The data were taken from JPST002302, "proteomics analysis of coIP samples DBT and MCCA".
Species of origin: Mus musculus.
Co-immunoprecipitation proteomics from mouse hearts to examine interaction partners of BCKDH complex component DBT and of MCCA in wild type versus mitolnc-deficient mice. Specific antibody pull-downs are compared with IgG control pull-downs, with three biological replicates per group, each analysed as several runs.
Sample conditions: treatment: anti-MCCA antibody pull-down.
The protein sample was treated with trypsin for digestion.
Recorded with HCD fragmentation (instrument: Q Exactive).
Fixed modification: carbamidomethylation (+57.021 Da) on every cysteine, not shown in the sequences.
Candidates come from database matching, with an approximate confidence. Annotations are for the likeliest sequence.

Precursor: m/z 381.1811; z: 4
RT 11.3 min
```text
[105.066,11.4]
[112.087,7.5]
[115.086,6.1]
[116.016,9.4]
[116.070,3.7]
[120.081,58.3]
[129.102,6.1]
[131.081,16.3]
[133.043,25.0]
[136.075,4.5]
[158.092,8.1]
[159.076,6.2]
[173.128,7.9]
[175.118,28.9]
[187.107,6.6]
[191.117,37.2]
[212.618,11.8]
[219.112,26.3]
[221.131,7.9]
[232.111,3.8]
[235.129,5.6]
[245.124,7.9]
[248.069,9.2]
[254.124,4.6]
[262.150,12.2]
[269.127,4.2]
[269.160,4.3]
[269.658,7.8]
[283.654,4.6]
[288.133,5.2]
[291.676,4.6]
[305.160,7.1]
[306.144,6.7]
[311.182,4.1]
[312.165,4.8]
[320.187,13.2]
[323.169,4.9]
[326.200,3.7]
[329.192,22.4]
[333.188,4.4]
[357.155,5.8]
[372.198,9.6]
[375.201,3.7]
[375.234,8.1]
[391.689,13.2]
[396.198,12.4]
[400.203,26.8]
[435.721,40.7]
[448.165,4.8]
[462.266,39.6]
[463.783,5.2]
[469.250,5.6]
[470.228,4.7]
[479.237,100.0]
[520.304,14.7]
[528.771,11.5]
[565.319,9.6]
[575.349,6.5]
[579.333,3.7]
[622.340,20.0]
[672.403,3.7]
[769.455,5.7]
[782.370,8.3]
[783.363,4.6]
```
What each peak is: immonium R-17 at 112.087, immonium F at 120.081, SA-28 internal at 131.081, immonium C(cam) at 133.043, y1-17 at 158.092, SA internal at 159.076, y1 at 175.118, VS internal at 187.107, a2 at 191.117, b2 at 219.112, SC internal at 248.069, b3-18 at 288.133, y5^2 at 291.676, b3 at 306.144, y3-18 at 311.182, y3-17 at 312.165, y6^2 at 320.187, y3 at 329.192, y7-17^2 at 391.689, y7^2 at 400.203, y8^2 at 435.721, b4-18 at 448.165, y9-18^2 at 470.228, y9^2 at 479.237, y10^2 at 528.771, y5-17 at 565.319, y6-17 at 622.340, y7-17 at 782.370
Top hit: AFSCVSACGPRPGR (prob. 0.99)
Modified residues: only the fixed ones
Molecular formula: C62H100N22O19S2
Calculated mass: 1520.6977 Da
Precursor error: -1.5 ppm
Share of listed intensity explained: 66%
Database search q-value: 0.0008
Order taken from the database: A1-F2, P10-R11, P12-G13
Likely co-fragmented peptide: TNRPPLSLSR [z=3] - y2 at 262.150, b3 at 372.198, y3 at 375.234, y4 at 462.266, b4 at 469.250, y5 at 575.349, y6 at 672.403, y7 at 769.455